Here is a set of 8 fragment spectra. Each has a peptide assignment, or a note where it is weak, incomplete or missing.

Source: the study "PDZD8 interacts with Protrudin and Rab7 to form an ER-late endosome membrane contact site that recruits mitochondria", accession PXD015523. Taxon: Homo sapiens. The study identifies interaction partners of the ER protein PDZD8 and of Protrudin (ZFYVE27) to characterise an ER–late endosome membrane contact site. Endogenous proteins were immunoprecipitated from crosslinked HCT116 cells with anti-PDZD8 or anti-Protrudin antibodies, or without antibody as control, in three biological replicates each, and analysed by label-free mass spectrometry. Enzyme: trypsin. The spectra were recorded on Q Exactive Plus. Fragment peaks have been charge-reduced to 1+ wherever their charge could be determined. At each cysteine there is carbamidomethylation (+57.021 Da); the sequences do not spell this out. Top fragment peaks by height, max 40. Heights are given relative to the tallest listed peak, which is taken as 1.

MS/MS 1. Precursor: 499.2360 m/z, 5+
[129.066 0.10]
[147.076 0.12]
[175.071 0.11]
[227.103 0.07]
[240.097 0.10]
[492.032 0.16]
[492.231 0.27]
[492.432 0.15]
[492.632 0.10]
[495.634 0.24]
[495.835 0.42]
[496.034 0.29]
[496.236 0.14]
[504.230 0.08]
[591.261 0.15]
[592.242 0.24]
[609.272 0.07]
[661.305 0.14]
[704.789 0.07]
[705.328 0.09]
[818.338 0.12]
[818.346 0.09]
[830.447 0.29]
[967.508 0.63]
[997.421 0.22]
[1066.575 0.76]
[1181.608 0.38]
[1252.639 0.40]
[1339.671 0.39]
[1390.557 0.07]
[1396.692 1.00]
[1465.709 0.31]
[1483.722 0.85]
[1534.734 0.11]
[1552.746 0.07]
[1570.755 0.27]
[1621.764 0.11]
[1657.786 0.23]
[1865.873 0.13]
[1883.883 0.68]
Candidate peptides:
- QQQHSPESSSGSADVHSVSERPR: 0.99
Mods: none
Order taken from the database: Q1-S5, P6-E7, S17-R23
Peaks accounted for: 830.45 = y7, 967.51 = y8, 1066.58 = y9, 1181.61 = y10, 1252.64 = y11, 1339.67 = y12, 1396.69 = y13, 1483.72 = y14, 1570.76 = y15, 1657.79 = y16, 1883.88 = y18, 609.27 = b5, 1465.71 = y14-H2O, 1552.75 = y15-H2O, 1865.87 = y18-H2O, 240.10 = b2-NH3, 504.23 = b4-H2O, 591.26 = b5-H2O, 592.24 = b5-NH3, 818.35 = b7-NH3, 704.79 = b14-H2O^2, 495.63 = prec-H2O^5, 495.84 = prec-NH3^5, 147.08 = internal-SS-CO, 175.07 = internal-SS, 227.10 = internal-PE, 496.03 = prec-NH3^5 iso1, 496.24 = prec-NH3^5 iso2

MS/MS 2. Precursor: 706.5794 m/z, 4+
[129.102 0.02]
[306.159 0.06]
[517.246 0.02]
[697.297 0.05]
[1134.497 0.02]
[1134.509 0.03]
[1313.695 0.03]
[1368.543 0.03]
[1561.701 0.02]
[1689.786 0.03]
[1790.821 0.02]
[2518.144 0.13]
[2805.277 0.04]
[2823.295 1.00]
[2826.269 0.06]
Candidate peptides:
- HRHESEEKGDVEQKPESESALDMR: 0.60
Peaks accounted for: 306.16 = y2, 1134.51 = y10, 1790.82 = y16, 517.25 = b8^2, 1561.70 = b13, 1689.79 = b14, 2518.14 = b22, 2823.30 = prec

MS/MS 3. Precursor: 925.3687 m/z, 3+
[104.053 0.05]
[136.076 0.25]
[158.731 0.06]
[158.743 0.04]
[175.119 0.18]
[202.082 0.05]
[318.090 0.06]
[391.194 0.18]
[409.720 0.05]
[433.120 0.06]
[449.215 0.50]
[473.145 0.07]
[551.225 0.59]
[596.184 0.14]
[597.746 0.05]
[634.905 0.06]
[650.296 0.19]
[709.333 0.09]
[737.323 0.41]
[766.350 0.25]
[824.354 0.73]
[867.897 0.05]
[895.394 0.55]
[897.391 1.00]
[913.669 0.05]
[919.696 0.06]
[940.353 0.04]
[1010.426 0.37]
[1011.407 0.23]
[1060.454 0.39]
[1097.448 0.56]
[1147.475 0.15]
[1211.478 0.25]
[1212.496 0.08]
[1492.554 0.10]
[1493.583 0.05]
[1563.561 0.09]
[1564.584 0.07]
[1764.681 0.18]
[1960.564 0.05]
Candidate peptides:
- RYEPYGMYSDDDANSDASSVCSER: 0.99
Mods: only the fixed ones
Order taken from the database: R1-E3, P4-Y5, S22-E23
Peaks accounted for: 175.12 = y1, 391.19 = y3, 551.23 = y4, 650.30 = y5, 737.32 = y6, 824.35 = y7, 895.39 = y8, 1010.43 = y9, 1097.45 = y10, 1211.48 = y11, 449.22 = b3, 709.33 = b5, 766.35 = b6, 897.39 = b7, 1060.45 = b8, 1147.48 = b9, 1492.55 = b12, 1764.68 = b15, 940.35 = b16^2, 597.75 = y11-NH3^2, 919.70 = prec-NH3^3, 202.08 = internal-NS, 318.09 = internal-SDD, 433.12 = internal-SDDD, 104.05 = immonium M, 136.08 = immonium Y

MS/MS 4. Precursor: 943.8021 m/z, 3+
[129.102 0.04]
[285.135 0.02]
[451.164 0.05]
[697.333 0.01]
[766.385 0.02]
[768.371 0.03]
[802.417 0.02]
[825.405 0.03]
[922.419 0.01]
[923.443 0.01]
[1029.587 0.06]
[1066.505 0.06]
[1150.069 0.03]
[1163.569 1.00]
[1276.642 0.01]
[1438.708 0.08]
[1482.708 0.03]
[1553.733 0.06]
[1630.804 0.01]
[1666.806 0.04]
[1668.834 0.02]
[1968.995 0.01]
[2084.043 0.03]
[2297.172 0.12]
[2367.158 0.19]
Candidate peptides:
- SKVSSSSGTTPFSSAAALPPGSYASLESR: 0.60
Peaks accounted for: 825.41 = y7, 1066.51 = y10, 1163.57 = y11, 1276.64 = y12, 1482.71 = b16, 1553.73 = b17, 1666.81 = b18, 697.33 = b15-H2O^2, 768.37 = b17-H2O^2

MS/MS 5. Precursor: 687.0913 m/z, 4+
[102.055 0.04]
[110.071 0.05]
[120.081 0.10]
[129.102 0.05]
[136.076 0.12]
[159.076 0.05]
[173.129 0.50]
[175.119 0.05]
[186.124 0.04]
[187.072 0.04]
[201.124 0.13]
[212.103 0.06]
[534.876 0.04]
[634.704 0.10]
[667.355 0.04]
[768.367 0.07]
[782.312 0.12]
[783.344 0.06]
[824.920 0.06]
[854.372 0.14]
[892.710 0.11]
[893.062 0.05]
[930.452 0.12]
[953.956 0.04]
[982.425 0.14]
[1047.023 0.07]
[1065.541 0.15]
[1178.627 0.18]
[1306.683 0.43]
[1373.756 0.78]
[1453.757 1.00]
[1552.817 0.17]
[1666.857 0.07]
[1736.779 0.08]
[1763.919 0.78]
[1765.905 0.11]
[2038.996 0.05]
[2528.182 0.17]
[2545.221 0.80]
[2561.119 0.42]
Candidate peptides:
- SLPSHMEEAPNVFQLYQRPTSASR: 0.90
Mods: none
Order taken from the database: S1-L2, P3-M6, E7-A9, Y16-S23
Peaks accounted for: 175.12 = y1, 1065.54 = y9, 1178.63 = y10, 1306.68 = y11, 1453.76 = y12, 1552.82 = y13, 1666.86 = y14, 1763.92 = y15, 1047.02 = y18^2, 2545.22 = y22, 201.12 = b2, 982.43 = b9, 824.92 = y14-H2O^2, 2528.18 = y22-NH3, 173.13 = a2, 159.08 = internal-SA, 212.10 = internal-PN, 102.06 = immonium E, 110.07 = immonium H, 120.08 = immonium F, 136.08 = immonium Y

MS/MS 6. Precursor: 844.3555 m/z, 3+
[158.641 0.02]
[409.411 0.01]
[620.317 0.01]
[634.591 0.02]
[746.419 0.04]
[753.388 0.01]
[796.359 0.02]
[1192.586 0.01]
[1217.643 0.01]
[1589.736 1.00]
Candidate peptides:
- CSSASSCSDLEDFSESLSRGGHR: 0.60
Peaks accounted for: 1589.74 = y14

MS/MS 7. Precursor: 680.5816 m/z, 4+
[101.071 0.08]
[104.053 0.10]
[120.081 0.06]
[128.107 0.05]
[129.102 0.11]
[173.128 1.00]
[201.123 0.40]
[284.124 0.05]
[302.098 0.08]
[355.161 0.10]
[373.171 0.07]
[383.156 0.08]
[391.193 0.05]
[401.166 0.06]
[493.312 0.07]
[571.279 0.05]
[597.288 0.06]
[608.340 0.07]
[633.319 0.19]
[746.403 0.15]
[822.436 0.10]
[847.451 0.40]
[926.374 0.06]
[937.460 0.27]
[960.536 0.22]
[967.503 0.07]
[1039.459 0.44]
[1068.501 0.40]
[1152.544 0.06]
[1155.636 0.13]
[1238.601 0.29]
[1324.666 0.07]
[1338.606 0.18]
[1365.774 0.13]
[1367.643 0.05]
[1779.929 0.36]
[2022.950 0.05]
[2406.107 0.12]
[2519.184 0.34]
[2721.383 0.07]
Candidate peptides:
- TVLSANADHMAQIEGLMDDVDFKAK: 0.90
Mods: none
Order taken from the database: T1-V2, S4-I13, G15-L16, D19-V20, F22-K25
Peaks accounted for: 493.31 = y4, 608.34 = y5, 822.44 = y7, 937.46 = y8, 1068.50 = y9, 1238.60 = y11, 1367.64 = y12, 2406.11 = y22, 2519.18 = y23, 201.12 = b2, 129.10 = y1-H2O, 173.13 = a2, 101.07 = immonium Q, 104.05 = immonium M, 120.08 = immonium F

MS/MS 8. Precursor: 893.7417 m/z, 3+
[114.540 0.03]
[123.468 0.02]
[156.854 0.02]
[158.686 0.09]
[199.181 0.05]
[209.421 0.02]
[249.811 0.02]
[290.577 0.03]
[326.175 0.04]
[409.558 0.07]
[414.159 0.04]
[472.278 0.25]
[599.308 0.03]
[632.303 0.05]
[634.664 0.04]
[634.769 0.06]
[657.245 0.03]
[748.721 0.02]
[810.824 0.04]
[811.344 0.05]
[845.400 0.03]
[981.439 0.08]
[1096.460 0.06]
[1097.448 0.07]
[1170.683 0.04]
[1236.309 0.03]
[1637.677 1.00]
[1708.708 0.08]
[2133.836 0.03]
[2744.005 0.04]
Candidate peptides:
- IIEENITSAAPSNDQDGEYCPEVK: 0.90
Mods: only the fixed ones
Order taken from the database: I1-N5, I6-A9, P11-Q15, G17-Y19, P21-K24
Peaks accounted for: 472.28 = y4, 632.30 = y5, 981.44 = y8, 1096.46 = y9, 1637.68 = y14, 1708.71 = y15, 599.31 = b5, 810.82 = y14-NH3^2, 199.18 = a2, 657.25 = internal-PSNDQD